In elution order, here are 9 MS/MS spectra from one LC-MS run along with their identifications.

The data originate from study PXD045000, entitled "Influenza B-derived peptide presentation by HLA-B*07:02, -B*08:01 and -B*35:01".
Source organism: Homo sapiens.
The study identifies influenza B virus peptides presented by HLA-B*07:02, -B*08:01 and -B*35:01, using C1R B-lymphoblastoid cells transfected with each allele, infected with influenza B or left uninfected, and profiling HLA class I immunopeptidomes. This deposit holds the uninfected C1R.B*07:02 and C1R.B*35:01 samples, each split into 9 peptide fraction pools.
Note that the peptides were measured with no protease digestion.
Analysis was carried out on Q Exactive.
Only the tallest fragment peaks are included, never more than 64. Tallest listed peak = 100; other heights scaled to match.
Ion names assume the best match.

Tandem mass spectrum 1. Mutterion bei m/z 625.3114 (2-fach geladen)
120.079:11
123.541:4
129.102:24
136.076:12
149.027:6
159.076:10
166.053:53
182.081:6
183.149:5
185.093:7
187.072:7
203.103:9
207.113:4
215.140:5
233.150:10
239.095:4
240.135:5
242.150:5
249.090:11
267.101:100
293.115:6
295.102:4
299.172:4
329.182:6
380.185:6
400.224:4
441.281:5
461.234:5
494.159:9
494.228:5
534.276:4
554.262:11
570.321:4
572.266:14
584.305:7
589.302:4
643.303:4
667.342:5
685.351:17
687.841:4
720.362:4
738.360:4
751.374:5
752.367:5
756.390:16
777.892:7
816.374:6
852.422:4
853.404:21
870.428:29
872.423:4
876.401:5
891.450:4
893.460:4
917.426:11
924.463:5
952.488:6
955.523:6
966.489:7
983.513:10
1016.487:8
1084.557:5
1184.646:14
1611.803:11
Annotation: y2 at 267.101, y1 at 166.053, b8 at 870.428, b8-17 at 853.404, b6 at 685.351, b7 at 756.390, b5 at 572.266, y2-18 at 249.090, b5-18 at 554.262, b9 at 983.513, a2 at 159.076, y2-64 at 203.103, b9-17 at 966.489, b2 at 187.072, y3 at 380.185, AEK internal at 329.182, a9 at 955.523, b6-18 at 667.342, IT internal at 215.140, y4 at 494.228, KQLA internal at 441.281, b10 at 1084.557, QL internal at 242.150, LAN internal at 299.172, b8-18 at 852.422, b10-17^2 at 534.276
ID: DAEKQLANITM[Oxidation]
Reliability: 99%
Cleavages seen: 7 of 10

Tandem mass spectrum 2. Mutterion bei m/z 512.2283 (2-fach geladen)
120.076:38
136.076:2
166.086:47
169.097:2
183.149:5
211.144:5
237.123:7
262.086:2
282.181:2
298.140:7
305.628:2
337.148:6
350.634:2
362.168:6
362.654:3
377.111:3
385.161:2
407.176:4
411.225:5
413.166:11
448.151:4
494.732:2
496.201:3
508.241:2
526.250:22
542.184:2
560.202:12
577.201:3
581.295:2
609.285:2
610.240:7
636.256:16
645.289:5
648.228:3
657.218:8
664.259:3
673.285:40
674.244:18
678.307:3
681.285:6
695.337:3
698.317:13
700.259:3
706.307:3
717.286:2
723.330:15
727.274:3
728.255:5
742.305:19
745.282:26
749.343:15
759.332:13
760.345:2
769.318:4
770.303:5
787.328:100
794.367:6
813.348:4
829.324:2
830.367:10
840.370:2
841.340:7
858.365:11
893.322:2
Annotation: b7 at 787.328, y1 at 166.086, b6 at 673.285, b5 at 526.250, PAEDM[Oxidation]N internal at 674.244, b7-64 at 723.330, a7 at 759.332, PAEDM[Oxidation] internal at 560.202, b8 at 858.365, PAED internal at 413.166, a8 at 830.367, y2 at 237.123, PAE internal at 298.140, b8-17 at 841.340, b8-64 at 794.367, a6 at 645.289, b7-17 at 770.303, a2 at 183.149, b2 at 211.144, b4 at 411.225, b7-18 at 769.318, DM[Oxidation]NA internal at 448.151, DM[Oxidation]N internal at 377.111, M[Oxidation]N internal at 262.086, b6-64 at 609.285, b3 at 282.181, b5-18 at 508.241, PA internal at 169.097
ID: IPAEDM[Oxidation]NAF
Reliability: 98%
Cleavages seen: 7 of 8

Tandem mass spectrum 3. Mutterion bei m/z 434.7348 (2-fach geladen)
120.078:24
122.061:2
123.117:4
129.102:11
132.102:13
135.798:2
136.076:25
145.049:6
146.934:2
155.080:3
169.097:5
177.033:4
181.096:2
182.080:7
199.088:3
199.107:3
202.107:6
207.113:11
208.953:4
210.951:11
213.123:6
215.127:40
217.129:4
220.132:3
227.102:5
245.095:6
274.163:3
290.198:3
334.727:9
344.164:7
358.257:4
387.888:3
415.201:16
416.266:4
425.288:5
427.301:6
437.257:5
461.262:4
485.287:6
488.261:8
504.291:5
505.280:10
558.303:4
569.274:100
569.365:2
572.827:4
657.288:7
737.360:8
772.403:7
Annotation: b6 at 569.274, b4 at 415.201, y1 at 132.102, b6-64 at 505.280, b8 at 737.360, b3 at 344.164, b2 at 245.095, b2-64 at 181.096
ID: M[Oxidation]PVAPGPAL
Reliability: 95%
Cleavages seen: 5 of 8

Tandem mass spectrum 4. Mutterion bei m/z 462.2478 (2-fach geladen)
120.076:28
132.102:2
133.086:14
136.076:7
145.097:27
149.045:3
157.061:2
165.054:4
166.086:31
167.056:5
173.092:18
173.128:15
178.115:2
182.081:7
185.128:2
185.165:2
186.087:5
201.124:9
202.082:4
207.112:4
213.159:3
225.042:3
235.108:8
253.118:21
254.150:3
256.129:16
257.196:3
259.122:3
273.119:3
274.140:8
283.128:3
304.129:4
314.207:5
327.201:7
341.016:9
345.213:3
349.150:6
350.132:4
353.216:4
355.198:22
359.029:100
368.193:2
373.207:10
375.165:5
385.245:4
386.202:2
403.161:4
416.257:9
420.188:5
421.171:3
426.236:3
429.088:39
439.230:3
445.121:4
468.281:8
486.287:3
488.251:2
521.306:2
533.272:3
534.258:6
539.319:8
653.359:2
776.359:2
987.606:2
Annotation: y1 at 166.086, a2 at 145.097, b4-18 at 355.198, y2 at 253.118, b2 at 173.092, b3-18 at 256.129, b4 at 373.207, b5-18 at 468.281, b3 at 274.140, y2-18 at 235.108, b6-18 at 539.319, y5-17 at 534.258, y3-18 at 349.150, TVI internal at 314.207, y4-18 at 420.188, ATVI internal at 385.245, y3-17 at 350.132, b5 at 486.287, a4 at 345.213, y4-17 at 421.171, ANS internal at 273.119, y5-18 at 533.272, IANS internal at 386.202, b7-18 at 653.359
ID: TATVIANSF
Reliability: 99%
Cleavages seen: 6 of 8

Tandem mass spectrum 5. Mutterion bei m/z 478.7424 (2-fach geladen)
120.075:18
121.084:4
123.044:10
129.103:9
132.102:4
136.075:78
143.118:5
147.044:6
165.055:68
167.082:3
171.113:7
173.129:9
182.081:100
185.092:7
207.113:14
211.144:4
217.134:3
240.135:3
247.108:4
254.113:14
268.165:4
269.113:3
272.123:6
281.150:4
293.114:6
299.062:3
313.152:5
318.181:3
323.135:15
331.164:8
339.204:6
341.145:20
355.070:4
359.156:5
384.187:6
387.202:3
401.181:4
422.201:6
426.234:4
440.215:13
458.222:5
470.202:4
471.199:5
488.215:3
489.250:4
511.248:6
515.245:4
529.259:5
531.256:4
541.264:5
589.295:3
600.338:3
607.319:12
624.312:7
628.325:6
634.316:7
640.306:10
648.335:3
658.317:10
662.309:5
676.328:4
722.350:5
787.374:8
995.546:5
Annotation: y1 at 182.081, imm. Y at 136.075, PSS-18 internal at 254.113, b7-18 at 658.317, b2 at 171.113, PSS internal at 272.123, PSSS internal at 359.156, PSSSV internal at 458.222, a2 at 143.118, b7 at 676.328, y2 at 281.150, b3 at 318.181, b6 at 589.295, a7 at 648.335
ID: VAFPSSSVY
Reliability: 99%
Cleavages seen: 5 of 8

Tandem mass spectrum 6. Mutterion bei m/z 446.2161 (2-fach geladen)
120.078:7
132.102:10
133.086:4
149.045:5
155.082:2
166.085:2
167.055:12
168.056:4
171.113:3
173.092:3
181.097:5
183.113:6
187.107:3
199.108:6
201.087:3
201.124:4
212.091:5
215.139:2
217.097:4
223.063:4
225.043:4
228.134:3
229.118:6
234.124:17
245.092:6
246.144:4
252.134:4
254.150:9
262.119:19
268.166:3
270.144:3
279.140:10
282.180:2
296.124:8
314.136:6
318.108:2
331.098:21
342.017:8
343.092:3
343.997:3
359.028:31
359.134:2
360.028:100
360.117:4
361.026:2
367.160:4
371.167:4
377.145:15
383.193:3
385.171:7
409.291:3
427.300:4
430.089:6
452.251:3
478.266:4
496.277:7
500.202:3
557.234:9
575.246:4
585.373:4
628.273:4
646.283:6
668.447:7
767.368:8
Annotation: b2 at 262.119, a2 at 234.124, b3 at 377.145, y1 at 132.102, b5-18 at 557.234, DPT-18 internal at 296.124, DPTA internal at 385.171, imm. F at 120.078, b6 at 646.283, DPT internal at 314.136, y2-17 at 229.118, b2-17 at 245.092, PTA-18 internal at 252.134, y2 at 246.144, b6-18 at 628.273, b5 at 575.246, b3-17 at 360.117, PTA internal at 270.144, y2-18 at 228.134, b3-18 at 359.134
ID: NFDPTANL
Reliability: 99%
Cleavages seen: 5 of 7

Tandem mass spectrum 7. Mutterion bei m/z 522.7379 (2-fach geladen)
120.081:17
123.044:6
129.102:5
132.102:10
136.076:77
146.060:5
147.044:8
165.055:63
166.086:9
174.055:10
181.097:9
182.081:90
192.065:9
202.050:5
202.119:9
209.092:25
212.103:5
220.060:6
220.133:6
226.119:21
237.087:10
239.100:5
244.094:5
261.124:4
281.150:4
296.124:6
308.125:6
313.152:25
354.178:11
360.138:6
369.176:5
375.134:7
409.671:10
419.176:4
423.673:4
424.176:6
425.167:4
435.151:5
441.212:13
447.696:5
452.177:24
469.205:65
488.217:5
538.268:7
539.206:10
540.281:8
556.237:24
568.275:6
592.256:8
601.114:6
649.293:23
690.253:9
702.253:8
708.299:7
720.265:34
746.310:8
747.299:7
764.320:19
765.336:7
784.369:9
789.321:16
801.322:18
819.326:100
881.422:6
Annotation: y1 at 182.081, imm. Y at 136.076, PQQD internal at 469.205, b2 at 209.092, SPQ internal at 313.152, b6 at 649.293, b7 at 764.320, SPQQ internal at 441.212, PQQ internal at 354.178, a2 at 181.097, b2-17 at 192.065, b7-18 at 746.310, b7-17 at 747.299, b3 at 296.124, PQQDV internal at 568.275, y2 at 281.150
ID: [Gln->pyro-Glu]-QPSPQQDVY
Reliability: 99%
Cleavages seen: 5 of 8

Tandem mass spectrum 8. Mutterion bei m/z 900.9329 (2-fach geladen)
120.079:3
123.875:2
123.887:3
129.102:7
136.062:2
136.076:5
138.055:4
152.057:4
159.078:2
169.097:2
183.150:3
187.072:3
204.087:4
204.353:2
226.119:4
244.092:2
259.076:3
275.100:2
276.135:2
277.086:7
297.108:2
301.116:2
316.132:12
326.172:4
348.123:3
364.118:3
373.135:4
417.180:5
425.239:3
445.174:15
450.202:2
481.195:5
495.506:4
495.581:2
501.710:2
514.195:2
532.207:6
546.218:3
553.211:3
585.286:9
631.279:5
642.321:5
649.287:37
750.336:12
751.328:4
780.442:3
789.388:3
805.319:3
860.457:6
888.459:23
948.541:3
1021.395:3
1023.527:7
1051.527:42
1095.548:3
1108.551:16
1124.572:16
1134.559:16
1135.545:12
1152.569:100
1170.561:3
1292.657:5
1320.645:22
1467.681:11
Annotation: b10 at 1152.569, b9 at 1051.527, y6 at 649.287, b8 at 888.459, b10-18 at 1134.559, a10 at 1124.572, PAM[Oxidation]E internal at 445.174, PAM[Oxidation] internal at 316.132, y7 at 750.336, b10-17 at 1135.545, b13 at 1467.681, y6-64 at 585.286, M[Oxidation]E internal at 277.086, a9 at 1023.527, PAM[Oxidation]ES internal at 532.207, y6-18 at 631.279, b6 at 642.321, TPAM[Oxidation] internal at 417.180, y4 at 481.195, imm. Y at 136.076, b4 at 373.135, b2 at 187.072, M[Oxidation]E-18 internal at 259.076, AM[Oxidation]E internal at 348.123, imm. F at 120.079, M[Oxidation]ES internal at 364.118, b7 at 789.388, a2 at 159.078, PA internal at 169.097
ID: DAADIRFVYTPAM[Oxidation]ESV
Reliability: 99%
Cleavages seen: 9 of 15

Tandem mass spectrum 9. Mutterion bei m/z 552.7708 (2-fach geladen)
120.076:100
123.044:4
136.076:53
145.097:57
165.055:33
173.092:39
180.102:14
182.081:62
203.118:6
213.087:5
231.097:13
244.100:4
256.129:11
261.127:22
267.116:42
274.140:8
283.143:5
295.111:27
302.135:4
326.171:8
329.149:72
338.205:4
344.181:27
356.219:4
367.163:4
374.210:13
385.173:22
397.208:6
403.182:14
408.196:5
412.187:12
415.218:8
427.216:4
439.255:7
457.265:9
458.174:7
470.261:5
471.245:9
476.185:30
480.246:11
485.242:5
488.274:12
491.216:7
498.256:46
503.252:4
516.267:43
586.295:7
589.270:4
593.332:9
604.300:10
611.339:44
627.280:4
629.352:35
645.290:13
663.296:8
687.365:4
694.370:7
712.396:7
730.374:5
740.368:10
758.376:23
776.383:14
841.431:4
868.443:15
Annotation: y2 at 329.149, y1 at 182.081, a2 at 145.097, imm. Y at 136.076, b5-18 at 498.256, b6-18 at 611.339, b5 at 516.267, M[Oxidation]F-28 internal at 267.116, b2 at 173.092, b6 at 629.352, y3 at 476.185, M[Oxidation]F internal at 295.111, TEL internal at 344.181, b7-18 at 758.376, b4-18 at 385.173, IM[Oxidation] internal at 261.127, y7-64 at 868.443, b7 at 776.383, b4 at 403.182, LIM[Oxidation] internal at 374.210, TE internal at 231.097, y3-64 at 412.187, a5 at 488.274, b3-18 at 256.129, TELI internal at 457.265, ATEL internal at 415.218, TEL-18 internal at 326.171, b3 at 274.140, y3-18 at 458.174, IM[Oxidation]F internal at 408.196, TE-18 internal at 213.087, ELI-18 internal at 338.205, y4 at 589.270, ATE internal at 302.135, ELIM[Oxidation] internal at 503.252, ELI internal at 356.219
ID: TATELIM[Oxidation]FY
Reliability: 99%
Cleavages seen: 7 of 8